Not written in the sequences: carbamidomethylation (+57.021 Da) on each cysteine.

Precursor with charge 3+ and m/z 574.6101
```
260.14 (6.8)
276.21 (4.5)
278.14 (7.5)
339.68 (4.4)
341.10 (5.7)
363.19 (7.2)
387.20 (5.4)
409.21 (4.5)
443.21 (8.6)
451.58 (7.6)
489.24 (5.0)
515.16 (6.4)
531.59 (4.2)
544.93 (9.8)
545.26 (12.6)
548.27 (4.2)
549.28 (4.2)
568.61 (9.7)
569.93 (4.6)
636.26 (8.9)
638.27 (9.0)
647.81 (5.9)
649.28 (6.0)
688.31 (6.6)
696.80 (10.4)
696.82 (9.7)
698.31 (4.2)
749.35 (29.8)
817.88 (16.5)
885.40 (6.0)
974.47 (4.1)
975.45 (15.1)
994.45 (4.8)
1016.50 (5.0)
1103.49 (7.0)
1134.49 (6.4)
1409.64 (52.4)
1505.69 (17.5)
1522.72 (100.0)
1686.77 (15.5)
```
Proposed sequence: AQLDRYPELENDMK
Certainty: good
Chemical formula: C73H116N20O26S
Calculated monoisotopic mass: 1720.8090 Da
Error: -0.3 ppm
Cleavages seen: 6 of 13
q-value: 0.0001
Neutral mass: 1720.808 Da
Order taken from the database: A1-Q2, R5-Y6, P7-E8, E10-K14
Identified fragments: 568.61 -> precursor-18^3, 636.26 -> y5, 647.81 -> y10^2, 696.82 -> y11-17^2, 749.35 -> y6, 975.45 -> y8, 1409.64 -> y11, 1505.69 -> y12-17, 1522.72 -> y12

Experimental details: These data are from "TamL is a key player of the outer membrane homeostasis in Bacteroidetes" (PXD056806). Taxon: Flavobacterium johnsoniae. Sample details: medium: CYE medium. Protease: trypsin. The peptides were measured on timsTOF Pro.